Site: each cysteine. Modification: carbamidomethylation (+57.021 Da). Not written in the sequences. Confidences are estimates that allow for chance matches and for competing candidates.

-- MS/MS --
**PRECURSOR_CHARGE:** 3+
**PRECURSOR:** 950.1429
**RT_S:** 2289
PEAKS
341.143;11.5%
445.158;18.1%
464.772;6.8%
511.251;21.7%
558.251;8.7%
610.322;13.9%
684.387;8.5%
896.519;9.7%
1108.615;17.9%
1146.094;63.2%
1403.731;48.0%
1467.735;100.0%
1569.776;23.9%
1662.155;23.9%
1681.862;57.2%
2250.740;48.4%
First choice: GEEEIPDGAVAVLTPDM(+15.99)PDVLSHVSVR
Confidence in the match: 0.90
Lower-ranked matches: none in contention
Mass error: +3.8 ppm
Peak labels: [(445.158, "b4"), (511.251, "int. PDGAVA"), (684.387, "y6"), (1108.615, "y10"), (1146.094, "y22(2+)"), (1403.731, "y13-CH4SO"), (1467.735, "y13"), (1681.862, "y15")]

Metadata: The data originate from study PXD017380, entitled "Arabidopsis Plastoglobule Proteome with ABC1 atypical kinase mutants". Material from Arabidopsis thaliana was analysed. The digest was prepared with trypsin. The data come from Q Exactive.